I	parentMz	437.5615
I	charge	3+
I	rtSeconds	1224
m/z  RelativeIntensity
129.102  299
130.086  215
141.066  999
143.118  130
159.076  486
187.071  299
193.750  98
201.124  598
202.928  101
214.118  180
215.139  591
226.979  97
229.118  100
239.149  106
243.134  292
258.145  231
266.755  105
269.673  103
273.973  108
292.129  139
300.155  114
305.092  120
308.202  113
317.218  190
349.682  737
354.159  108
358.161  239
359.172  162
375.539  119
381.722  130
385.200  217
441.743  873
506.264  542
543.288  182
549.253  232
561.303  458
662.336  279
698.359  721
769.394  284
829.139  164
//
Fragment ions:
561.303 y5
698.359 y6
349.682 y6^2+
769.394 y7
385.200 y7^2+
441.743 y8^2+
506.264 y9^2+
375.539 y10^3+
187.071 b2
300.155 b3
129.102 y1-18
130.086 y1-17
258.145 y2-17
543.288 y5-18
159.076 a2
201.124 int. DL-28
215.139 int. LE-28
229.118 int. DL
243.134 int. LE
358.161 int. DLE
Candidate sequences:
  ADLELAHQASQK (confident)
Formula: C55H91N17O20 | Intensity explained: 67% | Backbone bonds with an ion: 6 of 11 | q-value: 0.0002 | Species: Candidatus Thiodictyon | Observed mass: 1309.663 Da

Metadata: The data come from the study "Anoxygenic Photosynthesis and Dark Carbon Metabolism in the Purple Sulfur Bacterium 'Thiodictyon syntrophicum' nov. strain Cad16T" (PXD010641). This one is from Candidatus Thiodictyon syntrophicum str. Cad16. Sample details: strain: Cad16T; genome: GCA_002813775.1; material: cells from in situ dialysis bag culture; medium: autotrophic Pfennig's medium II; setting: Lake Cadagno chemocline, in situ. The protease here was trypsin. For these measurements the instrument was Q Exactive and fragmentation was done by HCD.